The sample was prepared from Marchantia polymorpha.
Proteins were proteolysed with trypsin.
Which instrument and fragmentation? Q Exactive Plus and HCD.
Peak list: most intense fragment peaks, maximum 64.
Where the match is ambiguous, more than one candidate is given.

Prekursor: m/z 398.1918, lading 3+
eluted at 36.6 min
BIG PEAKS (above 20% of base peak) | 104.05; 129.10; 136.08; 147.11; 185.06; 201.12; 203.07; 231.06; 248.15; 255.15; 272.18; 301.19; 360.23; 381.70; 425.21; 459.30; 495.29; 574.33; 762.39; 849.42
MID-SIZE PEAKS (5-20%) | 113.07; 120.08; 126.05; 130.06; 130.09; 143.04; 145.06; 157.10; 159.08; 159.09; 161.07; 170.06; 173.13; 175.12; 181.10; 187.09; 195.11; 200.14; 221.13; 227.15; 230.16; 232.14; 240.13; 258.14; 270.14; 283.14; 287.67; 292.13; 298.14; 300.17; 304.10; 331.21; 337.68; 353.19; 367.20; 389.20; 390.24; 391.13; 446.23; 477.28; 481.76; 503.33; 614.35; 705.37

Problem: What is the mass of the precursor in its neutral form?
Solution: Subtract 1.00728 from the m/z and multiply the result by 3: 1191.554 Da.

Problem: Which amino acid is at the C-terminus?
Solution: It is lysine (K).

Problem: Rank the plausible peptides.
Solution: DDLSGMDVGRK
Certainty: very strong
Competing matches: none in contention

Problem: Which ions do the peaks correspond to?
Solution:
104.05: Imm-M
129.10: y1-H2O
130.09: y1-NH3
147.11: y1
203.07: a2
230.16: y4++
231.06: b2
240.13: LSG-H2O internal
258.14: LSG internal
287.67: y5++
304.10: GMD internal
353.19: y6++
360.23: y3
381.70: y7++
391.13: SGMD internal
425.21: y8++
459.30: y4
481.76: y9++
574.33: y5
705.37: y6
762.39: y7
849.42: y8

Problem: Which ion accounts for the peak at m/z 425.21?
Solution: At m/z 425.21: y8++, corresponding to the last 8 residues (SGMDVGRK), charge 2+.

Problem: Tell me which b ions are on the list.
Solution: b2.

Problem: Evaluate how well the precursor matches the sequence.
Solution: The error is -1.5 ppm, given a calculated m/z of 398.1924.